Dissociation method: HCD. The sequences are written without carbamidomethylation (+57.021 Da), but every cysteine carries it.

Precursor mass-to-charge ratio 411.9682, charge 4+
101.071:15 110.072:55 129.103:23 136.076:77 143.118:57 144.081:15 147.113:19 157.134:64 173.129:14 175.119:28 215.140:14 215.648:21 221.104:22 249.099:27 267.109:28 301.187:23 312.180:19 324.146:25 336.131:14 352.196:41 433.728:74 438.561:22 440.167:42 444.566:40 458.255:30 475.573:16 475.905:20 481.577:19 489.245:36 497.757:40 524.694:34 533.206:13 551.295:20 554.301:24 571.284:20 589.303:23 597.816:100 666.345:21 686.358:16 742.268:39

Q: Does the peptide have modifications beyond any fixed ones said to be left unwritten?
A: No modification to report.

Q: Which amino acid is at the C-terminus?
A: Residue: arginine (R).

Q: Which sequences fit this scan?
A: ALEHSIQYSGEVRR 0.99

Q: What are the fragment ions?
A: 101.071 imm(Q); 110.072 imm(H); 136.076 imm(Y); 157.134 a2+; 175.119 y1+; 215.648 y3++; 249.099 internal EH-H2O; 267.109 internal EH; 352.196 y6++; 433.728 y7++; 444.566 y11+++; 489.245 y8-NH3++; 497.757 y8++; 554.301 y9++; 589.303 y10-NH3++; 597.816 y10++; 666.345 y11++; 686.358 y6-NH3+

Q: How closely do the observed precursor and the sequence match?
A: Theoretical m/z 411.9668; mass error +3.5 ppm.